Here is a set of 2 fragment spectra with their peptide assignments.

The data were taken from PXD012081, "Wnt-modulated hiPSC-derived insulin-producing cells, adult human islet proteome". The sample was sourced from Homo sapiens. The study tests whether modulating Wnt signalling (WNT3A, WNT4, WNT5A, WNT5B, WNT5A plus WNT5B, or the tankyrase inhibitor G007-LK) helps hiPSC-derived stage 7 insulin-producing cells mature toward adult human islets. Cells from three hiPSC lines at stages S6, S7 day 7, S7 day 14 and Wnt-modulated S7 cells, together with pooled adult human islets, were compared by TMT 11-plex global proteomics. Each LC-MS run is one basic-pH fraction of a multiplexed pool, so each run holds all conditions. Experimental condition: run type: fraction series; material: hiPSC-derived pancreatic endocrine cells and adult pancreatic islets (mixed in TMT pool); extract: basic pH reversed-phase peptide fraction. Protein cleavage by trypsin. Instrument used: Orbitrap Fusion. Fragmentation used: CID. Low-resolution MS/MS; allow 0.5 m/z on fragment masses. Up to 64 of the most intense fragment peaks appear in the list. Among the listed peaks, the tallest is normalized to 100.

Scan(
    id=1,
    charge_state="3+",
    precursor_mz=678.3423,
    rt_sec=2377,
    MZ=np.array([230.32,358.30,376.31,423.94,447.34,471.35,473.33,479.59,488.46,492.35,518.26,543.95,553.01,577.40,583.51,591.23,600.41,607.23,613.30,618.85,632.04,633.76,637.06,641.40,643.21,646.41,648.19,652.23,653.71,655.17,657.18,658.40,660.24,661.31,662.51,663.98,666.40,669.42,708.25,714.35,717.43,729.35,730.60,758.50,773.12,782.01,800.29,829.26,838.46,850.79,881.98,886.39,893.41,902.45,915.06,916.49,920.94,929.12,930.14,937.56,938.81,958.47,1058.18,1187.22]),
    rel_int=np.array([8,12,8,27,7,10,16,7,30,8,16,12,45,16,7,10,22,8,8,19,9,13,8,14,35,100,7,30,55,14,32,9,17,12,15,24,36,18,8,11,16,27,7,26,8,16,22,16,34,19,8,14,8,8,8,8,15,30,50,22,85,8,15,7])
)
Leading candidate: [TMT6plex]-QLEEAEEEATRANASR [99%]
Explained intensity: 35%
Fragment assignments:
358.30,b1+
423.94,y8++
447.34,y4+
471.35,b2+
488.46,y9++
518.26,y5+
553.01,y10++
600.41,b3+
657.18,y6-NH3+
717.43,y13++
729.35,b4+
758.50,b11++
782.01,y14++
800.29,b5+
838.46,y15++
850.79,b13++
886.39,b14++
920.94,b15-H2O++
930.14,b15++

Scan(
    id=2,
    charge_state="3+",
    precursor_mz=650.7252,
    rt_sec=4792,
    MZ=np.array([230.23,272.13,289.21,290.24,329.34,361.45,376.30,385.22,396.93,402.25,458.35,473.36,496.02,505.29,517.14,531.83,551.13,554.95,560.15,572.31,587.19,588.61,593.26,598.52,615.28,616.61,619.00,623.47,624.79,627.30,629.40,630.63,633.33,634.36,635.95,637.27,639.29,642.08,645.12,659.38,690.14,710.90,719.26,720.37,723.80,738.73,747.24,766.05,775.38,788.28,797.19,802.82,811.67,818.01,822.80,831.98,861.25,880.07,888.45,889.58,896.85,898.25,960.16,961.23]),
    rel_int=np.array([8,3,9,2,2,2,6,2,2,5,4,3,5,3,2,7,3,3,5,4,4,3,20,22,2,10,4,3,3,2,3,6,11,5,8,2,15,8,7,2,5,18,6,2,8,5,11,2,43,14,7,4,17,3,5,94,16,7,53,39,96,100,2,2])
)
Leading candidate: [TMT6plex]-VENFIQK[TMT6plex]QEK[TMT6plex] [90%]
Explained intensity: 13%
Fragment assignments:
329.34,b1+
376.30,y1+
458.35,b2+
505.29,y2+
572.31,b3+
616.61,y6++
633.33,y3+
634.36,y3+ 13C
659.38,b7++
690.14,y7++
719.26,b4+
720.37,b4+ 13C
747.24,y8++
788.28,b9++
811.67,y9++